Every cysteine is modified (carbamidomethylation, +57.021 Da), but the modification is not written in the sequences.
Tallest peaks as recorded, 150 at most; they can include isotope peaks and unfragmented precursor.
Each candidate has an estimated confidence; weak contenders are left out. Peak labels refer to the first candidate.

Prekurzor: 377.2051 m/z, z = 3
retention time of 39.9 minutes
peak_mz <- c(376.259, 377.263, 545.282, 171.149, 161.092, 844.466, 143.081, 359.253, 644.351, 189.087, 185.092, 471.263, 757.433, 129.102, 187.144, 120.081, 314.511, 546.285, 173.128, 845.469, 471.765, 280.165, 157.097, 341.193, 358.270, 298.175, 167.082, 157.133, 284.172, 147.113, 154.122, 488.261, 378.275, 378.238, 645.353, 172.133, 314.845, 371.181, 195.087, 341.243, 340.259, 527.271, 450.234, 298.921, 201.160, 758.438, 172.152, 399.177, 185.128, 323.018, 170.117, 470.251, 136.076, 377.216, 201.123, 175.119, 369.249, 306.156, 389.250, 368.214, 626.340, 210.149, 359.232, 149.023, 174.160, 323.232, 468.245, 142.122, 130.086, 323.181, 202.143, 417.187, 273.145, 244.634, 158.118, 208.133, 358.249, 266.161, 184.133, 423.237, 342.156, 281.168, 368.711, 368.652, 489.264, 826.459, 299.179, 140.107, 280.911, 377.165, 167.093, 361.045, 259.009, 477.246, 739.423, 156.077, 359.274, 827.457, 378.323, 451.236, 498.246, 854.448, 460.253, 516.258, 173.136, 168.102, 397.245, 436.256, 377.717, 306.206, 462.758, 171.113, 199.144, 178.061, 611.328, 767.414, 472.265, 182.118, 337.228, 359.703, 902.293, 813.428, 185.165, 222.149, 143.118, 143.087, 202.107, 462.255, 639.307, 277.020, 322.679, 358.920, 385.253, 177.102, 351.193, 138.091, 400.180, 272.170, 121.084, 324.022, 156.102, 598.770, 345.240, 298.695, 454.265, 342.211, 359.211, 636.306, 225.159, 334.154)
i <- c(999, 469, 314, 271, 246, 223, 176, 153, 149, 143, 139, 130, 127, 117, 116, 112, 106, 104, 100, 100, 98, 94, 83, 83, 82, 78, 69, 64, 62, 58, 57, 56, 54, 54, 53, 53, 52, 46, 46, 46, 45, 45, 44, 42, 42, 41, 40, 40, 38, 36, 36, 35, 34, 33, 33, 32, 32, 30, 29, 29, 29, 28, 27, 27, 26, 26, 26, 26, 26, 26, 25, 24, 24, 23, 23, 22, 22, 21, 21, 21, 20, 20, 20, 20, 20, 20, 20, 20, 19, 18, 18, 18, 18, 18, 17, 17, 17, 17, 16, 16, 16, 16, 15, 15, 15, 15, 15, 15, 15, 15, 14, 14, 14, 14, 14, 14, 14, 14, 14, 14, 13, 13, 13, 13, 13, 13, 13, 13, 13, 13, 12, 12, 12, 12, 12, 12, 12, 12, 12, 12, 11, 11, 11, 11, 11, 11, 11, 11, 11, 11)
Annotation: 120.081 is imm(F), 121.084 is imm(F) iso1, 129.102 is y1-H2O, 130.086 is y1-NH3, 147.113 is y1, 161.092 is a2, 189.087 is b2, 244.634 is y4++, 266.161 is y2-H2O, 273.145 is y5++, 280.165 is PSL-H2O internal, 281.168 is PSL-H2O internal iso1, 284.172 is y2, 298.175 is PSL internal, 299.179 is PSL internal iso1, 314.511 is y9+++, 314.845 is y9+++ iso1, 322.679 is y6++, 323.181 is y3-H2O, 341.193 is y3, 342.156 is FGH internal, 397.245 is PSLV internal, 399.177 is GFGH internal, 400.180 is GFGH internal iso1, 454.265 is PSLVG internal, 462.255 is y9-H2O++, 462.758 is y9-H2O++ iso1, 468.245 is b5-H2O, 470.251 is y4-H2O, 471.263 is y9++, 471.765 is y9++ iso1, 472.265 is y9++ iso2, 488.261 is y4, 489.264 is y4 iso1, 545.282 is y5, 546.285 is y5 iso1, 644.351 is y6, 645.353 is y6 iso1, 757.433 is y7, 758.438 is y7 iso1, 826.459 is y8-H2O, 827.457 is y8-H2O iso1, 844.466 is y8, 845.469 is y8 iso1
First choice: STPSLVGFGHK
Match confidence: near certain, 99%
Other contenders: nothing close
Formula: C51H80N14O15
Error: +0.6 ppm
Share of listed intensity explained: 38%
Bonds covered: 9 of 10
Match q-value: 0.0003
Source protein: Heat shock protein homolog SSE1 (MSI3, Q96VB9)
Protein's organism: Candida albicans
Measured neutral mass: 1128.593 Da
Stretches of unproven order: S1-T2

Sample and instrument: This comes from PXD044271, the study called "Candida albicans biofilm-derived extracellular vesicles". The sample under study is from Candida albicans. Sample conditions: strain: SC5314; material: biofilm-derived extracellular vesicles; medium: RPMI 1640 with HEPES; time: 48 h biofilm growth. The sample was digested using trypsin. The instrument in this experiment was Q Exactive HF.